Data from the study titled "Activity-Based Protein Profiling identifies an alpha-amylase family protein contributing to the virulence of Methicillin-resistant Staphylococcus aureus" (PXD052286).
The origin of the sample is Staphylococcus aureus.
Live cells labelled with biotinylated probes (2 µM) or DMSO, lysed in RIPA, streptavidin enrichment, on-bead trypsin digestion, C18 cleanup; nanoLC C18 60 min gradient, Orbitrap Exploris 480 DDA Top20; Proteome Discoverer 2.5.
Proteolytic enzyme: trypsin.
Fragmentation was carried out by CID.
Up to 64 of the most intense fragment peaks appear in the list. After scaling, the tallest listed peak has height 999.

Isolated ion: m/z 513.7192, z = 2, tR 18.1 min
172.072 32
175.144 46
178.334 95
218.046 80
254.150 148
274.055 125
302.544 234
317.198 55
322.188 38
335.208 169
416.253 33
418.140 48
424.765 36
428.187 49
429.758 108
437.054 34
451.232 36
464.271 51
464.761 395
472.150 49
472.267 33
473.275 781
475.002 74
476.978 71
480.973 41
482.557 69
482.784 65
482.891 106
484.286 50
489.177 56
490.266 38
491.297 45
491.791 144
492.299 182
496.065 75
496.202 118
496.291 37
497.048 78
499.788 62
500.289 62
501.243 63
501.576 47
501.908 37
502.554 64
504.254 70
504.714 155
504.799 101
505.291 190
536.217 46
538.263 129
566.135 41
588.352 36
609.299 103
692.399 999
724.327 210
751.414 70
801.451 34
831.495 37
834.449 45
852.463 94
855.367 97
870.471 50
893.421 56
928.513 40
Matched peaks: 322.188 y2 | 451.232 y3 | 538.263 y4 | 609.299 y5 | 724.327 y6 | 855.367 y7 | 428.187 y7(2+) | 172.072 b2 | 418.140 b4 | 489.177 b5 | 472.150 b5-NH3 | 504.714 p-H2O(2+)
Sequences that fit: {"GNMDASEFR": "90%"}
Precursor mass error: +0.2 ppm
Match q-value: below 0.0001
Precursor neutral mass: 1025.424 Da